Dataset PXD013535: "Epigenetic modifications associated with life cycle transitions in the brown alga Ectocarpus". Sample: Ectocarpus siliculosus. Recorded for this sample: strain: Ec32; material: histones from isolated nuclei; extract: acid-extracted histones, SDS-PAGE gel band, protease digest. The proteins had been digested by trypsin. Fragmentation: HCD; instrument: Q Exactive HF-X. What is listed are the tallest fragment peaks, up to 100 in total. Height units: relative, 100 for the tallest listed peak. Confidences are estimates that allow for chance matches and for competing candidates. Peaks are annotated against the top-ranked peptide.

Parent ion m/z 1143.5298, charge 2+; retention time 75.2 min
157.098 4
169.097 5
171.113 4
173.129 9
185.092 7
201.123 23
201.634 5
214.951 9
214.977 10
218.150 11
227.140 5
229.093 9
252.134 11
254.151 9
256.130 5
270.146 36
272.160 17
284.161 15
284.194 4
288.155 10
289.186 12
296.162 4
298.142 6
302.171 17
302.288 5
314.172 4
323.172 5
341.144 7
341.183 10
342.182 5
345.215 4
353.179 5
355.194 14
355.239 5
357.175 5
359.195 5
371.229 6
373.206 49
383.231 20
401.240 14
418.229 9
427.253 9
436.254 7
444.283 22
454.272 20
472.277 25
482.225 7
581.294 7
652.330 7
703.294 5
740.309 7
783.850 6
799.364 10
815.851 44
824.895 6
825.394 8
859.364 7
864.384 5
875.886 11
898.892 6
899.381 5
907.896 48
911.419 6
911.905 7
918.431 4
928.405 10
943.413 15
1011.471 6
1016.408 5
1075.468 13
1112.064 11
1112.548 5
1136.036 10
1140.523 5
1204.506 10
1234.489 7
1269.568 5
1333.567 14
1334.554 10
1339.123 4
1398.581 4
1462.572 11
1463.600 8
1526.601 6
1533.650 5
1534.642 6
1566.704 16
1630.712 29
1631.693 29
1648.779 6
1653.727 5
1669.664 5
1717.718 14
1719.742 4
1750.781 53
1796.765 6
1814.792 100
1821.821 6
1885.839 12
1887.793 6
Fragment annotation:
internal PS-CO	157.10
internal AP	169.10
a2	173.13
internal PS	185.09
b2	201.12
y2	218.15
internal APS	256.13
b3-H2O	270.15
y3-NH3	272.16
internal TSL-H2O	284.16
b3	288.16
y3	289.19
internal PAE	298.14
internal TSL	302.17
internal APSP	353.18
internal TSLA	373.21
b4-H2O	383.23
b4	401.24
y4	418.23
a5	444.28
b5-H2O	454.27
b5	472.28
internal PSPAE	482.23
y5	581.29
y6	652.33
internal PAEEEF	703.29
y14-CH4SO(2+)	783.85
y7	799.36
y14(2+)	815.85
y15(2+)	859.36
y16-H2O(2+)	898.89
y16-NH3(2+)	899.38
y16(2+)	907.90
y8	928.41
y17(2+)	943.41
y9-CH4SO	1011.47
y9	1075.47
y10-CH4SO	1140.52
y10	1204.51
y11-CH4SO	1269.57
y11	1333.57
y13	1533.65
y13 isotope	1534.64
y14-CH4SO	1566.70
y14	1630.71
y15-CH4SO	1653.73
y15	1717.72
y16-CH4SO	1750.78
y16-H2O	1796.77
y16	1814.79
y17-CH4SO	1821.82
y17	1885.84
Top candidate: VTSLAPSPAEEEFEM[Oxidation]AYEAAK
Conf.: 0.99
Modified residues: oxidation on M15
Intensity explained: 70%
Backbone bonds with an ion: 17 of 20
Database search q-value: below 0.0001
From protein: K Homology domain-containing protein (Esi_0037_0044, D8LLL1)
Position in protein: 172-192
Taxon: Ectocarpus siliculosus
Measured neutral mass: 2285.045 Da